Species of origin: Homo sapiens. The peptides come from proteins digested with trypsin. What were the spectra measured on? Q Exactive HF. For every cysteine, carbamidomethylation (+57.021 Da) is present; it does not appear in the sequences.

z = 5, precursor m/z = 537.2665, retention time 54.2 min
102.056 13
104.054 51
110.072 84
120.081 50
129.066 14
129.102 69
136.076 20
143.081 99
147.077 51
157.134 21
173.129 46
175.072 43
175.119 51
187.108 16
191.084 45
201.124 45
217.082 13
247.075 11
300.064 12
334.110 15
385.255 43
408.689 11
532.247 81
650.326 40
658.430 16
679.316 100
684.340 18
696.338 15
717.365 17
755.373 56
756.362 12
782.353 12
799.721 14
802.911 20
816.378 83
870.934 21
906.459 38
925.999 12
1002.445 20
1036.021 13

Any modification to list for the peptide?
None.

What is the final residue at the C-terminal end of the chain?
That is arginine (R).

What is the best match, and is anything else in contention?
LSSMDVTHAHLVNKFWHFGGNER
Conf.: secure, 99%

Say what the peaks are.
imm(E): 102.06
imm(M): 104.05
imm(H): 110.07
imm(F): 120.08
int. SS-CO: 147.08
a2: 173.13
int. SS: 175.07
y1: 175.12
b2: 201.12
int. MD: 247.08
y7 2+: 408.69
y5: 532.25
y16 3+: 650.33
y6: 679.32
y11 2+: 696.34
y19 3+: 755.37
y7: 816.38
y14 2+: 870.93
y15 2+: 906.46
y8: 1002.45

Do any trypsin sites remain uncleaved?
Total missed: 1 (after K14).

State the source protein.
Glycine N-acyltransferase (GLYAT, Q6IB77), residues 170 to 192.